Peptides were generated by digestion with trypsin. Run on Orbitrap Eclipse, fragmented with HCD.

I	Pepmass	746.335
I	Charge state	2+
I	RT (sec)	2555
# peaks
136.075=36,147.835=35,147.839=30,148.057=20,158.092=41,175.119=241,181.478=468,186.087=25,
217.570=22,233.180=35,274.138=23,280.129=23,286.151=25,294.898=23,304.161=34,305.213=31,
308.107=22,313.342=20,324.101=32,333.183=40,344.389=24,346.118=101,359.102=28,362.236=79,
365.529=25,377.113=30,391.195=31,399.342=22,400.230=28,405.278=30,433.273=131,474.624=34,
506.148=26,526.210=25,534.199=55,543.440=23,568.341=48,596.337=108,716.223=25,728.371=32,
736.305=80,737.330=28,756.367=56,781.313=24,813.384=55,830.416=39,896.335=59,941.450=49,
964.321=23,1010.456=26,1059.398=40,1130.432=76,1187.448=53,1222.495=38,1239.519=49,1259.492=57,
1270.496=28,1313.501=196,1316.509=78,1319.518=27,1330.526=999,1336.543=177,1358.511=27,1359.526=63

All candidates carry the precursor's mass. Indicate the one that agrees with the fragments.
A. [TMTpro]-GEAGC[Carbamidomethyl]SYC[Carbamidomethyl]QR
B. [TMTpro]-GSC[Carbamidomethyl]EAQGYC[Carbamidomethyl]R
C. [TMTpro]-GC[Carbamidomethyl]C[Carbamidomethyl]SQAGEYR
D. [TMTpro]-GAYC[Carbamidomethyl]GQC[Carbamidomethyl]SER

Answer: D ([TMTpro]-GAYC[Carbamidomethyl]GQC[Carbamidomethyl]SER).

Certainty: 99%
Peaks accounted for:
* 175.12 = y1
* 304.16 = y2
* 391.20 = y3
* 736.31 = y6
* 896.34 = y7
* 1059.40 = y8
* 1130.43 = y9
* 362.24 = b1
* 433.27 = b2
* 596.34 = b3
* 756.37 = b4
* 813.38 = b5
* 941.45 = b6
* 158.09 = y1-NH3
* 286.15 = y2-H2O
* 534.20 = y4-NH3
* 405.28 = a2
* 568.34 = a3
* 728.37 = a4
* 737.33 = p-H2O²⁺
* 346.12 = internal-C[Carbamidomethyl]GQ
* 359.10 = internal-C[Carbamidomethyl]SE-H2O
* 377.11 = internal-C[Carbamidomethyl]SE
* 506.15 = internal-C[Carbamidomethyl]GQC[Carbamidomethyl]
* 136.08 = immonium Y
* 305.21 = tag ion